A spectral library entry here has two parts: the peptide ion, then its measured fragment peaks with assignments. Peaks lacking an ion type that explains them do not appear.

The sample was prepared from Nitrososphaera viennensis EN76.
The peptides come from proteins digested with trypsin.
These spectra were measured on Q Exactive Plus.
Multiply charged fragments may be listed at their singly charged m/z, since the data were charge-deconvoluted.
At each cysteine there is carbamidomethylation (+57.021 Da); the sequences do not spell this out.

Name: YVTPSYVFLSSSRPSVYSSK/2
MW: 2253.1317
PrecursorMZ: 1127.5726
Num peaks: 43
185.092 3 internal-PS
199.107 2 internal-TP
201.123 2 internal-VT
234.145 5 y2
235.144 26 a2
263.139 30 b2
286.140 2 internal-TPS
321.178 7 y3
330.145 5 internal-PSY-H2O
346.176 1 b3-H2O
348.155 10 internal-PSY
364.186 13 b3
447.225 10 internal-PSYV
449.204 3 internal-TPSY
484.240 8 y4
520.277 1 a5
530.258 3 b5-H2O
548.269 4 b5
594.293 5 internal-PSYVF
693.329 4 b6-H2O
707.377 1 internal-PSYVFL
711.336 2 b6
767.391 8 y7
792.393 1 b7-H2O
810.402 3 b7
957.478 1 b8
1010.525 5 y9
1097.561 7 y10
1184.590 28 y11
1297.672 21 y12
1426.721 1 y13-H2O
1444.743 48 y13
1487.758 2 b13
1543.813 25 y14
1706.878 3 y15
1770.912 1 b16
1793.901 3 y16
1872.947 5 y17-H2O
1890.961 100 y17
1933.964 1 b17
1973.994 3 y18-H2O
1992.008 30 y18
2254.142 55 parent
Posterior probability: 99%